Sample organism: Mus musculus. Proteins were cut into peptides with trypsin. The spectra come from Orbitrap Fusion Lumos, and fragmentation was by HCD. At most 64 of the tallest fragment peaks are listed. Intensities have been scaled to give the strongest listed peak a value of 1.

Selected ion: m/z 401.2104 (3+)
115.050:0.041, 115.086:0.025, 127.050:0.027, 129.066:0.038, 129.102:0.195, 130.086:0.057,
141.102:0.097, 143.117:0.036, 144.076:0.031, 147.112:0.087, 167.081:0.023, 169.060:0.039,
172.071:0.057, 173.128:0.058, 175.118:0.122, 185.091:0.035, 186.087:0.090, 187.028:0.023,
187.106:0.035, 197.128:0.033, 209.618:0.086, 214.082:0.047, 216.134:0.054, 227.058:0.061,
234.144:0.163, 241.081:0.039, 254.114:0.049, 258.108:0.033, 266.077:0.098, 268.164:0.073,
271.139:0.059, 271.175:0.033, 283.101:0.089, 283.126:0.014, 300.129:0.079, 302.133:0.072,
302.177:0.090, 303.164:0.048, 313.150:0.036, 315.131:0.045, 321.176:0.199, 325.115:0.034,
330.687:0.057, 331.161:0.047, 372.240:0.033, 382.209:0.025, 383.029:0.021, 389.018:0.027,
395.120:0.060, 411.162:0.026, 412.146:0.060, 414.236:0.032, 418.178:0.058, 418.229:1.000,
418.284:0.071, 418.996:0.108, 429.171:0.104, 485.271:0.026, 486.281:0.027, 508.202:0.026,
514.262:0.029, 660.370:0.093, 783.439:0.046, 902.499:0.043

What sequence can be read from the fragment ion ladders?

Neutral mass 1200.609 Da (precursor m/z 401.2104, 3+).

Series: y; read from: C-terminus; start: water plus a proton (19.018):
y1 147.112: +128.094 = K
y2 234.144: +87.032 = S
y3 321.176: +87.032 = S
y4 418.229: +97.053 = P
y? 660.370: +242.141 = a gap that fits E + L/I, or K + N (order open)
y? 902.499: +242.129 = a gap that fits E + L/I, or K + N (order open)
Interval from the last y ion to the full peptide (MH+): 299.12 = residues left unassigned

b series | from N-terminus | start H+ (1.007):
b2 172.071: +171.064 = a gap that fits G + N (order open)
b3 300.129: +128.058 = Q
b4 429.171: +129.042 = E

Joining the ladders at b 429.171 and y 660.370: 113.08 = L/I

Reading, N- to C-terminus: <gap 171.064>QEL<gap 242.141>PSSK (unresolved stretches are given as masses). Mass does not tell L from I, so L stands for either.

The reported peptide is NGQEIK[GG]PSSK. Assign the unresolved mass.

Gap 171.064 -> NG (171.064)
Gap 242.141 -> K[GG] (242.138)
Total: 1200.610 Da calculated, 1200.609 Da from the precursor.

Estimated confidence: 0.99
Assigned peaks: 147.112 [y1]; 234.144 [y2]; 321.176 [y3]; 418.229 [y4]; 209.618 [y4²⁺]; 660.370 [y5]; 330.687 [y5²⁺]; 902.499 [y7]; 172.071 [b2]; 300.129 [b3]; 429.171 [b4]; 129.102 [y1-H2O]; 130.086 [y1-NH3]; 216.134 [y2-H2O]; 303.164 [y3-H2O]; 283.101 [b3-NH3]; 411.162 [b4-H2O]; 412.146 [b4-NH3]; 144.076 [a2]; 167.081 [PS-H2O internal]; 185.091 [PS internal]; 186.087 [GQ internal]; 258.108 [QE internal]; 315.131 [GQE internal]; 485.271 [EIK[GG] internal]; 514.262 [K[GG]PSS internal]